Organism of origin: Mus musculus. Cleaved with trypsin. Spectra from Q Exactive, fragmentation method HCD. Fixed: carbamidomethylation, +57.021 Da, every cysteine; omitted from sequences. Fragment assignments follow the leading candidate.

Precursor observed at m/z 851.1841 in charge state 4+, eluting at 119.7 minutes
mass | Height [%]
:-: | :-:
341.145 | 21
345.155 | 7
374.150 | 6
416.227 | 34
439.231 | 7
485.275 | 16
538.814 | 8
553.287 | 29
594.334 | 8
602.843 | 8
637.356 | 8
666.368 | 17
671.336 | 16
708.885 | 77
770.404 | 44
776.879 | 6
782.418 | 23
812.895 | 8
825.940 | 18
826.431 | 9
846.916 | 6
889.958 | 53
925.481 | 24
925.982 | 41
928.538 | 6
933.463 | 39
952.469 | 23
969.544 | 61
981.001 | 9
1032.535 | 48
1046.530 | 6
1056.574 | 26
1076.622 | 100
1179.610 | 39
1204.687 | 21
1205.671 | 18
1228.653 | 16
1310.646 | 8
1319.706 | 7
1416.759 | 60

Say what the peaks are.
y4 (416.23), y5 +H (553.29), y6 +L (666.37), y10 (1076.62), y10++ (538.81), y11 +Q (1204.69), y11++ (602.84), y12 +D (1319.71), y13 +P (1416.76), y13++ (708.89), y14++ +F (782.42), y15++ +S (825.94), y17++ +GA (889.96), y18++ +A (925.48), y20++ +NQ (1046.53), b7 (671.34), b8 +V (770.40), b9 +Y (933.46), b10 +V (1032.54), b11 +F (1179.61), b12 +M (1310.65), b14++ +NQ (776.88), y11-NH3++ (594.33), y19-NH3++ (981.00), parent-NH3++++ (846.92), internal PDQ (341.15), internal MNQ (374.15), y18++ isotope (925.98)

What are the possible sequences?
KEEVGGAVYVFMNQAGASFPDQPSLLLHGPSR
Reliability: confident, 99%

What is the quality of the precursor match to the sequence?
Theoretical m/z 851.1791; mass error +5.8 ppm.

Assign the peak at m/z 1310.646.
That peak, m/z 1310.646, is b12: the first 12 residues (KEEVGGAVYVFM), charge 1+.